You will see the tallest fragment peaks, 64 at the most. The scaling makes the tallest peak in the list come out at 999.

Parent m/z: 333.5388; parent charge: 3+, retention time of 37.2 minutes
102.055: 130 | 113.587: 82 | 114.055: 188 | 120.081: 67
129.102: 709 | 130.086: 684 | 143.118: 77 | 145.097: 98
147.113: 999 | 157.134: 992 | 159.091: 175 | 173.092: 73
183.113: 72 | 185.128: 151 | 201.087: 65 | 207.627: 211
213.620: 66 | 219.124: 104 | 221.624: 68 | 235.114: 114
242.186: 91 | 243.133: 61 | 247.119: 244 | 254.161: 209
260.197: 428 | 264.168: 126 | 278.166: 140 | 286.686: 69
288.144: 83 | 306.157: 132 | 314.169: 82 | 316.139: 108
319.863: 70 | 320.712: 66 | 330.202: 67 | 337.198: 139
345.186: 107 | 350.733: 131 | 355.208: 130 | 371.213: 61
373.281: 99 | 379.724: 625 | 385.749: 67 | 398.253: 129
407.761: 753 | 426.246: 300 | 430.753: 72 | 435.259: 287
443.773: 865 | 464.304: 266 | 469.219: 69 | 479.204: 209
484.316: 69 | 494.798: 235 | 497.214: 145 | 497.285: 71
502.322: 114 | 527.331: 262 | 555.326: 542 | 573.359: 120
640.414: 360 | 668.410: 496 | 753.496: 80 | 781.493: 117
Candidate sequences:
1. RPTAAELLK, 0.99
PTMs: none
Calculated monoisotopic mass: 997.5920 Da
Mass error: +2.5 ppm
Cleavages seen: 7 of 8
Protein: STE20/SPS1-related proline-alanine-rich protein kinase (Stk39, Q9Z1W9)
Residues: 337-345
Precursor neutral mass: 997.595 Da
Residues whose order the peaks leave open: R1-P2
Peak labels:
y1	147.113
y2	260.197
y3	373.281
y4	502.322
y5	573.359
b2	254.161
b3	355.208
b4	426.246
b5	497.285
y1-18	129.102
y1-17	130.086
y2-18	242.186
y4-18	484.316
b3-18	337.198
a4	398.253
internal AEL	314.169
imm(E)	102.055

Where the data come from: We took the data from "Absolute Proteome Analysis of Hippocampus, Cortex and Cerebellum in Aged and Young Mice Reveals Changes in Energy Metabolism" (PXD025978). Source organism: Mus musculus. Recorded for this sample: strain: C57BL/10J; extract: SDS lysate, MED FASP LysC and trypsin digest. Proteolysis was carried out with trypsin. Acquisition: HCD on Q Exactive HF.